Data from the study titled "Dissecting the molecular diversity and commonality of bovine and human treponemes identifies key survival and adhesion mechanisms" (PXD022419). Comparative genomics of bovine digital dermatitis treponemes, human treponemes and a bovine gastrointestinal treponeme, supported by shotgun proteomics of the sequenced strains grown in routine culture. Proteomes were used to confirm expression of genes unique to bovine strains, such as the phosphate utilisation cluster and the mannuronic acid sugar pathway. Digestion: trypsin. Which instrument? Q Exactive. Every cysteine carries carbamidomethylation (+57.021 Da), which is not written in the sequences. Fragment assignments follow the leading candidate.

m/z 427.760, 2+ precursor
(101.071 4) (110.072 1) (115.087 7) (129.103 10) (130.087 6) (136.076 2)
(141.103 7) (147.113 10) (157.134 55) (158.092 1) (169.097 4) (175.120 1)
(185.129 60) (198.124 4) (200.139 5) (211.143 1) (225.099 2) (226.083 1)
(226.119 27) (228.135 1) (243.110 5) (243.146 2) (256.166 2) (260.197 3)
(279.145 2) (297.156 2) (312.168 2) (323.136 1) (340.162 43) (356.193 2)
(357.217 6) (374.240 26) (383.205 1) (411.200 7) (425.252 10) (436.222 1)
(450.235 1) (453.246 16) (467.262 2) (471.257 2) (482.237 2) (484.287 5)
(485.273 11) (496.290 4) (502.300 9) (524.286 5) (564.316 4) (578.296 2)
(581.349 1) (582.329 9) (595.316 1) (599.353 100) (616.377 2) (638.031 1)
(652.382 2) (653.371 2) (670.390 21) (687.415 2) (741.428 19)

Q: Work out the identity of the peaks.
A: y1 +K (147.113); y2 +L (260.197); y3 +N (374.240); y4 +Q (502.300); y5 +P (599.353); y6 +A (670.390); y7 +A (741.428); b2 +IA (185.129); b3 +A (256.166); b6 +PQN (595.316); y1-H2O (129.103); y1-NH3 (130.087); y3-NH3 (357.217); y4-H2O (484.287); y4-NH3 (485.273); y5-NH3 (582.329); b6-NH3 (578.296); a2 (157.134); AP-CO internal (141.103); AP internal (169.097); PQ-CO internal (198.124); NL-CO internal (200.139); PQ internal (226.119); NL internal (228.135); QN internal (243.110); APQ internal (297.156); PQN internal (340.162); QNL internal (356.193); APQN internal (411.200); PQNL internal (453.246); imm(Q) (101.071)

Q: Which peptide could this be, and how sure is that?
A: IAAPQNLK
Match probability: 99%
Competing matches: none

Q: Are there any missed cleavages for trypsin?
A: Zero.